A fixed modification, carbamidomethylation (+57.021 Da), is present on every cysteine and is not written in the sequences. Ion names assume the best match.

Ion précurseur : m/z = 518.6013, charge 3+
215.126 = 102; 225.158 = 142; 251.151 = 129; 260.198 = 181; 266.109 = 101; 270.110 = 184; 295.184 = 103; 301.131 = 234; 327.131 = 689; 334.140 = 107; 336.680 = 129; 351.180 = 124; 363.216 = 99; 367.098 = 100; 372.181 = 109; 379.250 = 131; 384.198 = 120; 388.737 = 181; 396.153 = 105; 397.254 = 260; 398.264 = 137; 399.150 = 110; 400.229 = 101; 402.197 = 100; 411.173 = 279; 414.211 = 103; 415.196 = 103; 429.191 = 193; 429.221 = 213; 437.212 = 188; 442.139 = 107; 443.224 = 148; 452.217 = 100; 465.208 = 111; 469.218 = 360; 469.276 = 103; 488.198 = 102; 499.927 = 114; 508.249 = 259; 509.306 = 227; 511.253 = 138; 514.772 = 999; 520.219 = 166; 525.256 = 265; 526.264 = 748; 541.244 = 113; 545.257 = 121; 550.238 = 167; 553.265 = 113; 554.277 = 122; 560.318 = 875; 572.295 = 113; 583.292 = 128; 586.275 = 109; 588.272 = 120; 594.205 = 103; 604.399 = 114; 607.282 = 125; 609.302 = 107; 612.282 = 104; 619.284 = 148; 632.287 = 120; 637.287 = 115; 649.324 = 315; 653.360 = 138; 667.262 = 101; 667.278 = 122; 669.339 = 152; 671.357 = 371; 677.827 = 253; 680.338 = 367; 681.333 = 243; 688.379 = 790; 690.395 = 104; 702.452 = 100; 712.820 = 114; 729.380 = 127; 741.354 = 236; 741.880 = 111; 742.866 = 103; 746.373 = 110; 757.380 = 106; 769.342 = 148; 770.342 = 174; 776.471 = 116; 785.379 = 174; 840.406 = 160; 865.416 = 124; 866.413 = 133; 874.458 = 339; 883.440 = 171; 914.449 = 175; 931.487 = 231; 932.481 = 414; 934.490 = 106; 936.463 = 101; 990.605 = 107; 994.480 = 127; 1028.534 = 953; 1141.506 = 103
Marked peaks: 514.77 -> y8 2+ | 1028.53 -> y8 | 560.32 -> y4 | 688.38 -> y5 | 526.26 -> b6 | 327.13 -> internal GPGD | 671.36 -> y5-NH3 | 680.34 -> b8 | 469.22 -> internal PGWQ | 874.46 -> y6 | 649.32 -> y11 2+ | 397.25 -> y3 | 508.25 -> b6-H2O | 677.83 -> y12 2+ | 931.49 -> y7 | 429.22 -> y6-NH3 2+ | 429.19 -> internal QYH | 270.11 -> internal PGD | 260.20 -> y2 | 914.45 -> y7-NH3 | 769.34 -> internal PGWQYH | 866.41 -> b9 | 994.48 -> b10 | 632.29 -> internal PGWQY | 741.88 -> y13 2+ | 414.21 -> internal YHL
Shortlist:
#1 AKGPGDPGWQYHLK [confident, 99%]
Modifications: none
Backbone bonds with an ion: 10 of 13
Measured neutral mass: 1552.782 Da
Order taken from the database: P4-D6, L13-K14

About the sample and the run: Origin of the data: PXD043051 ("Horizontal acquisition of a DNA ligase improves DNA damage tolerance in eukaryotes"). Sample organism: Adineta vaga. Conditions of this sample: material: whole animal soluble protein extract. Enzyme: trypsin. Instrument = timsTOF Pro.